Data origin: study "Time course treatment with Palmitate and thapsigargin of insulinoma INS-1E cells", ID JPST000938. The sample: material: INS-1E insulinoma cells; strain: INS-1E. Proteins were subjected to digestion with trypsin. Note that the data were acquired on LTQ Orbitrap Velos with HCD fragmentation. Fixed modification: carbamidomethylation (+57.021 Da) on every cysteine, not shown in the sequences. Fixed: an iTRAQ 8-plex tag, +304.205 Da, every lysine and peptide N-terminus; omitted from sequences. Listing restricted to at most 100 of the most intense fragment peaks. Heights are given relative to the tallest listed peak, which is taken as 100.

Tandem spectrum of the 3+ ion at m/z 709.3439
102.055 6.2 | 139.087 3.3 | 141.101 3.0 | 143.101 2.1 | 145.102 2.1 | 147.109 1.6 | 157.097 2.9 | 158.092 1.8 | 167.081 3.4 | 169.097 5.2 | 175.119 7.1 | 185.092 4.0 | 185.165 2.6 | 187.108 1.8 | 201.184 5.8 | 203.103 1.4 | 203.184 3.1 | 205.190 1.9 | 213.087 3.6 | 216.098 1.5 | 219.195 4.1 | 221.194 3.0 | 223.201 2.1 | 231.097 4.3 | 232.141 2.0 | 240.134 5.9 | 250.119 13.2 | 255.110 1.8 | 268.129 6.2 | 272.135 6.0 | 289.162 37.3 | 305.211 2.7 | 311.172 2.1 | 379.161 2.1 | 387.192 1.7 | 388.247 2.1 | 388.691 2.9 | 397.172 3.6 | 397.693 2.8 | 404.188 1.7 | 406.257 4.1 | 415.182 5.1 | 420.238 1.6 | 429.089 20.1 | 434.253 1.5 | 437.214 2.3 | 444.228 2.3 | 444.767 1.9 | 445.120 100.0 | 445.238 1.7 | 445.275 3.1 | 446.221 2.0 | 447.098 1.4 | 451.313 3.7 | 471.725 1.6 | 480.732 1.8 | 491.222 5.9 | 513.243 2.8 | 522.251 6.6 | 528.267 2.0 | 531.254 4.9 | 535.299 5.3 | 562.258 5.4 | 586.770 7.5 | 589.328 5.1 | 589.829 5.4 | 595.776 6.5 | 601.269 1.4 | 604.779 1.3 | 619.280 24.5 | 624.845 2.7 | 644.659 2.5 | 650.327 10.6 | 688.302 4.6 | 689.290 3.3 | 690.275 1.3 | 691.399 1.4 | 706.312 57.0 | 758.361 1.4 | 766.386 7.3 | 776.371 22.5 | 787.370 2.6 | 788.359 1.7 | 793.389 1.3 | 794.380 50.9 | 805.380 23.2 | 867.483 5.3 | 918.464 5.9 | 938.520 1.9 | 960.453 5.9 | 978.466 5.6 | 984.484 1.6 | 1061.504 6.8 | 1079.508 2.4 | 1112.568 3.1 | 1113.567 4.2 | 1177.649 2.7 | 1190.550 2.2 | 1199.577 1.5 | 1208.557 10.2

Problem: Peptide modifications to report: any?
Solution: Modifications to report: none.

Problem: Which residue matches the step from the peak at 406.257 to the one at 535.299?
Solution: The distance between the peaks is 129.042, which fits the residue mass of glutamate (E), 129.043.

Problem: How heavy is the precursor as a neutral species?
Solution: Applying (m/z − 1.00728) × 3 yields 2125.010 Da.

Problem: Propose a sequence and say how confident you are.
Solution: TEDGSPSTELVSGASDNR [high, 99%]

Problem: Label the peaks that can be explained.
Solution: y1 at 175.119, y2 at 289.162, y3 at 404.188, y4 at 491.222, y5 at 562.258, y6 at 619.280, y7 at 706.312, y8 at 805.380, y9 at 918.464, b1 at 406.257, b2 at 535.299, b3 at 650.327, b5 at 794.380, b7 at 978.466, b8 at 1079.508, b9 at 1208.557, y1-17 at 158.092, y2-17 at 272.135, y6-18 at 601.269, y7-18 at 688.302, y7-17 at 689.290, y8-18 at 787.370, y8-17 at 788.359, b5-18 at 776.371, b7-18 at 960.453, b8-18 at 1061.504, b9-18 at 1190.550, a5 at 766.386, internal SP-28 at 157.097, internal SP-18 at 167.081, internal VS-18 at 169.097, internal SP at 185.092, internal VS at 187.108, internal TE-28 at 203.103, internal TE-18 at 213.087, internal SGA at 216.098, internal TE at 231.097, internal PSTE at 415.182, internal PSTEL at 528.267, immonium E at 102.055, tag ion at 305.211

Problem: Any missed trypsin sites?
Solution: There are none.